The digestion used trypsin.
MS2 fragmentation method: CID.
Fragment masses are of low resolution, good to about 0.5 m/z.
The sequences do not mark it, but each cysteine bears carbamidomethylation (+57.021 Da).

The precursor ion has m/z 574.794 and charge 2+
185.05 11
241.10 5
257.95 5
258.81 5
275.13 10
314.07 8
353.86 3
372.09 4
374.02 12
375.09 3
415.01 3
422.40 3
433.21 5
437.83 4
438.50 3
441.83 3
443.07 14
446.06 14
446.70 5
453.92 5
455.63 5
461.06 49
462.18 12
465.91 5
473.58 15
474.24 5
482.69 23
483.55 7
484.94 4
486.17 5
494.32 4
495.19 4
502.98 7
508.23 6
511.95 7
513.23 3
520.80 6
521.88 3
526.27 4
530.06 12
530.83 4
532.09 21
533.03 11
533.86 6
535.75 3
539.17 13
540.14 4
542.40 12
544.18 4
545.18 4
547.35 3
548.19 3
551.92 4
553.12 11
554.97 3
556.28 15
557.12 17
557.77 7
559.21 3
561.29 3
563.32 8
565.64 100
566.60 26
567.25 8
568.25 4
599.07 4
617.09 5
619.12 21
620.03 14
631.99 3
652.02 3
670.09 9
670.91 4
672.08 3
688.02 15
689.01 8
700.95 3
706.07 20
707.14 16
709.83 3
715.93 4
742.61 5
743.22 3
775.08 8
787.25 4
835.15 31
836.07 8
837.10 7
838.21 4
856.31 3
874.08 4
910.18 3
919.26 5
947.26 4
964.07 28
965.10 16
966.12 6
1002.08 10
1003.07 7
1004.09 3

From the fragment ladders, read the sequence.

The uncharged mass of the precursor at m/z 574.794 (2+) is 1147.573 Da.

With water plus a proton (19.018) as the starting point, the y ladder from the C-terminus reads:
y2 275.13: +256.11 = a gap consistent with K/Q + K/Q
y3 374.02: +98.89 = V
y4 461.06: +87.04 = S
y5 532.09: +71.03 = A
y6 619.12: +87.03 = S
y7 706.07: +86.95 = S
y8 835.15: +129.08 = E
y9 964.07: +128.92 = E
Last y ion to MH+: 184.51 = possibly A + L/I, or P + S

b series, read from the N-terminus, starting from a proton (1.007):
b2 185.05: +184.04 = possibly A + L/I, or P + S
b3 314.07: +129.02 = E
b4 443.07: +129.00 = E
b5 530.06: +86.99 = S
b6 617.09: +87.03 = S
b7 688.02: +70.93 = A
b8 775.08: +87.06 = S
b9 874.08: +99.00 = V
b10 1002.08: +128.00 = K/Q
Last b ion to MH+ minus water: 128.49 = K/Q

What the steps support is <184.04>EESSASV(K/Q)(K/Q); they leave the rest open.

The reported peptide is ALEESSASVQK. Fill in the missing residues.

184.04 = AL (calculated 184.121)
Whole peptide: calculated 1147.572 Da, measured 1147.573.

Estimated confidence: near certain, 99%
Peak assignments: 565.64: parent-H2O²⁺ | 461.06: y4 | 835.15: y8 | 964.07: y9 | 482.69: y9²⁺ | 532.09: y5 | 619.12: y6 | 706.07: y7 | 965.10: y9 iso1 | 688.02: b7 | 443.07: b4 | 539.17: y10²⁺ | 462.18: y4 iso1 | 374.02: y3 | 530.06: b5 | 185.05: b2 | 1002.08: b10 | 275.13: y2 | 670.09: b7-H2O | 836.07: y8 iso1 | 775.08: b8 | 314.07: b3 | 689.01: b7 iso1 | 511.95: b5-H2O | 1003.07: b10 iso1 | 617.09: b6 | 599.07: b6-H2O | 874.08: b9 | 670.91: b7-H2O iso1 | 947.26: y9-NH3 | 415.01: a4 | 375.09: y3 iso1